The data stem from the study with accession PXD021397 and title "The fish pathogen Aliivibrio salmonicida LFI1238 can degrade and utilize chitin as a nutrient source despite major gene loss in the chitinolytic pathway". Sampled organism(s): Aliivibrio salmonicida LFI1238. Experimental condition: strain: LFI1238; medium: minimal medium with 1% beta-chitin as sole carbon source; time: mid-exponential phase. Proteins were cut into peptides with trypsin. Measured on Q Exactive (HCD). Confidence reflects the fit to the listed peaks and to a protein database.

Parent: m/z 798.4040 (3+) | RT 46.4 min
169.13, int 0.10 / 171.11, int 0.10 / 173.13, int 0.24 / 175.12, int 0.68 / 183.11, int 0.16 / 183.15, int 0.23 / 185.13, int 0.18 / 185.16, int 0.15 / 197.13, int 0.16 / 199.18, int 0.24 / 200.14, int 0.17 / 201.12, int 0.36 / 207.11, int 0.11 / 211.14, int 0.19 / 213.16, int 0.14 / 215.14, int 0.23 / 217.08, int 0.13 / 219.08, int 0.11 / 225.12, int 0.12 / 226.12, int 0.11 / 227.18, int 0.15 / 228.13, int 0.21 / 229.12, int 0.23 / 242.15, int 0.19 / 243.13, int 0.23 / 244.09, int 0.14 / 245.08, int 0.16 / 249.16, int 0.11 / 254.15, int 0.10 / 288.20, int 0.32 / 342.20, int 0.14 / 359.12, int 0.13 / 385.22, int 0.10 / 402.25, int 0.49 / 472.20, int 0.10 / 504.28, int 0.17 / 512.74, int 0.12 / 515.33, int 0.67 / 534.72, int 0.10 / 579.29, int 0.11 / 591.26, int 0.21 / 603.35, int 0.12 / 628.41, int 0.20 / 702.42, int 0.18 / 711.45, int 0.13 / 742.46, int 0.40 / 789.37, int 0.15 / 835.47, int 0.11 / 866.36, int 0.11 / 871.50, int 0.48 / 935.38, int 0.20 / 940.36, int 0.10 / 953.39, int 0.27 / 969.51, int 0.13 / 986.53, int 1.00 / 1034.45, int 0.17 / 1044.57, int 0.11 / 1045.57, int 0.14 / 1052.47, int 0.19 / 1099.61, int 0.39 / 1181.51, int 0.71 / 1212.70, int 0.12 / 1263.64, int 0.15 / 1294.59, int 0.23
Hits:
1. IQAEHGDDSVELLDENILNIR 99%
PTMs: none
Molecular formula: C101H165N29O38
Theoretical neutral mass: 2392.1870 Da
Precursor mass error: +1.3 ppm
Explained intensity: 73%
Backbone bonds with an ion: 15 of 20
Source protein: DUF2797 domain-containing protein (VSAL_II0658, B6ERS8)
Residues: 201-221
Neutral mass: 2392.190 Da
Order not shown by the fragments: I1-Q2, A3-H5, G6-D8
Peaks accounted for: y1 (175.12), y2 (288.20), y3 (402.25), y4 (515.33), y5 (628.41), y6 (742.46), y7 (871.50), y8 (986.53), y9 (1099.61), y10 (1212.70), b2 (242.15), b5 (579.29), b8 (866.36), b9 (953.39), b10 (1052.47), b11 (1181.51), b11^2 (591.26), b12 (1294.59), y3-NH3 (385.22), y8-NH3 (969.51), b2-NH3 (225.12), b9-H2O (935.38), b10-H2O (1034.45), int. LL-CO (199.18), int. NI-CO (200.14), int. VE-CO (201.12), int. EL-CO (215.14), int. DE-CO (217.08), int. LL (227.18), int. NI (228.13), int. VE (229.12), int. EL (243.13), int. EN (244.09), int. DE (245.08), int. VEL (342.20), int. DEN (359.12), int. LDEN (472.20)